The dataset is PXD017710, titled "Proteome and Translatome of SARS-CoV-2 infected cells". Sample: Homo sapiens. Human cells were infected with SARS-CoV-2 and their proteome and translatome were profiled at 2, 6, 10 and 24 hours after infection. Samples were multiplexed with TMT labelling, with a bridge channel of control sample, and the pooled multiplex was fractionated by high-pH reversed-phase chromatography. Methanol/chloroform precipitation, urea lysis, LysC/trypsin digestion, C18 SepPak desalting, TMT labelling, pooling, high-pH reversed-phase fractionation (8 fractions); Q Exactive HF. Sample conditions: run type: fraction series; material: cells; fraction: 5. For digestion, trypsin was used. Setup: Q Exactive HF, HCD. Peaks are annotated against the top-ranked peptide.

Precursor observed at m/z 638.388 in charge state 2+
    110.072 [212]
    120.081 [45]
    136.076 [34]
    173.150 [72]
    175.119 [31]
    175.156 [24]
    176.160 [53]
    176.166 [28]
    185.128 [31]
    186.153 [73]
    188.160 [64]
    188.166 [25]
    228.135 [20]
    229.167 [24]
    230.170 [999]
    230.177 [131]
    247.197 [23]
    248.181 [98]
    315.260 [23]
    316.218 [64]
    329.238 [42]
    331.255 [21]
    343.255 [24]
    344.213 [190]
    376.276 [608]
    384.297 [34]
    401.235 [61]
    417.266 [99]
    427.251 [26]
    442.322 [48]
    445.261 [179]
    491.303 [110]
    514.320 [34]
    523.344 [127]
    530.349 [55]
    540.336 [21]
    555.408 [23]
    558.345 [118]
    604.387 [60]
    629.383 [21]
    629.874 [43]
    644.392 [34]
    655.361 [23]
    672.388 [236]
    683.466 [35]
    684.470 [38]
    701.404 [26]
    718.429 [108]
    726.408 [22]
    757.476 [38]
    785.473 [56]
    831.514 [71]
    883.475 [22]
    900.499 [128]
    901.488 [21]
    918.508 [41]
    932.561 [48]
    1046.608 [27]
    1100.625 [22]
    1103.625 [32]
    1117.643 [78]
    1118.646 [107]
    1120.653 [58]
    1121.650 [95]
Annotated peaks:
376.28  y1+ +K(+229.16)
491.30  y2+ +D
604.39  y3+ +I
718.43  y4+ +N
831.51  y5+ +L
932.56  y6+ +T
344.21  b1+ +(+229.16)-N
445.26  b2+ +T
558.35  b3+ +L
672.39  b4+ +N
785.47  b5+ +I
900.50  b6+ +D
701.40  y4-NH3+
427.25  b2-H2O+
540.34  b3-H2O+
655.36  b4-NH3+
883.48  b6-NH3+
316.22  a1+
417.27  a2+
530.35  a3+
644.39  a4+
757.48  a5+
629.38  prec-H2O++
629.87  prec-NH3++
228.14  LN internal
230.17  cleaved tag
Ranked matches:
* (+229.16)-NTLNIDK(+229.16) - 0.99
Mods: a TMT 6/10/11-plex tag on the N-terminus and a TMT 6/10/11-plex tag on K7
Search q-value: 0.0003
Source protein: Nucleoporin p58/p45 (NUP58, Q9BVL2)
Position in protein: 304-310
Taxon: Homo sapiens
Observed mass: 1274.761 Da
Residues the ladder does not order: none